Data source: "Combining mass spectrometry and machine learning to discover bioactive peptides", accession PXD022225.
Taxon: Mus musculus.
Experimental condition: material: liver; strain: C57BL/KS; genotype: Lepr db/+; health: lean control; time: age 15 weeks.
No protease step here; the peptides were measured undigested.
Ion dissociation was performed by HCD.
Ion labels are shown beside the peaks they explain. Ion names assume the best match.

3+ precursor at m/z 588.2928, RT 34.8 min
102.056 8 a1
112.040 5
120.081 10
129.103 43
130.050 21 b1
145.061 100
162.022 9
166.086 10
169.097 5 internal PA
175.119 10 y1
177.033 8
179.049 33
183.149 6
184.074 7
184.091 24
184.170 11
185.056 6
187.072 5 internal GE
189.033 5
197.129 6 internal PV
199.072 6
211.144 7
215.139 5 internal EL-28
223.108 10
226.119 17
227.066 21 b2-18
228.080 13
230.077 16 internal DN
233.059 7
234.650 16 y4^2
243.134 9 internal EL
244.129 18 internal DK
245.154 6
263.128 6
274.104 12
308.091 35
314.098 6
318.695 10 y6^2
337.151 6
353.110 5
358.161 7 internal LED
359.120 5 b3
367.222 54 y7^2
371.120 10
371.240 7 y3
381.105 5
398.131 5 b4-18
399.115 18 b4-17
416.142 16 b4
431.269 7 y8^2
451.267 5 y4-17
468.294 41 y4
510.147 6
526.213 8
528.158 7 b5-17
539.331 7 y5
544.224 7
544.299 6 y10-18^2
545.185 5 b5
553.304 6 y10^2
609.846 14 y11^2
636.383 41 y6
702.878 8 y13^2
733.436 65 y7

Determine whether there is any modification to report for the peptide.
Yes, it has acetylation on the N-terminus.

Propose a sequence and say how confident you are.
[+42.0106]-SDNGELEDKPPAPPVR (confident)

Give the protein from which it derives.
Serine/threonine-protein kinase PAK 2 (Pak2, Q8CIN4), residues 2 to 17.

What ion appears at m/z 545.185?
For m/z 545.185, the assignment is b5: the first 5 residues (SDNGE), charge 1+.

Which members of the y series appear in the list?
y1, y3, y4, y5, y6, y7, y8, y10, y11 and y13.